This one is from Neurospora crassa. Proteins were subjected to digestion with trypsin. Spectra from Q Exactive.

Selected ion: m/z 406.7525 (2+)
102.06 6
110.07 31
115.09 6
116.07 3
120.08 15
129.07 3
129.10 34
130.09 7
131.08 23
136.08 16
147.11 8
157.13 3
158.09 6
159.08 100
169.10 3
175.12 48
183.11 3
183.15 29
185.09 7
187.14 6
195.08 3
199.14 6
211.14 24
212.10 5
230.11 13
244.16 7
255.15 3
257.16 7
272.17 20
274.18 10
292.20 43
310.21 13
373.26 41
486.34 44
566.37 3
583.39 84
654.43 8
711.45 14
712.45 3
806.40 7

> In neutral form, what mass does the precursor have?
Mass (neutral) 811.490 Da, computed as (m/z − 1.00728) × 2.

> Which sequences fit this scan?
1) TGAPLVVR (near certain, 99%)

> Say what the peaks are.
  129.07 internal GA
  131.08 a2
  158.09 y1-NH3
  159.08 b2
  169.10 internal AP
  175.12 y1
  183.15 internal PL-CO
  199.14 internal VV
  211.14 internal PL
  212.10 b3-H2O
  230.11 b3
  257.16 y2-NH3
  274.18 y2
  292.20 y5^2
  310.21 internal PLV
  373.26 y3
  486.34 y4
  566.37 y5-NH3
  583.39 y5
  654.43 y6
  711.45 y7

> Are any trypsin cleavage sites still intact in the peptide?
No.

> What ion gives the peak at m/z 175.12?
The peak at m/z 175.12 is the ion y1, which here means the last residue (R), charge 1+.

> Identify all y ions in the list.
y1, y2, y3, y4, y5, y6 and y7.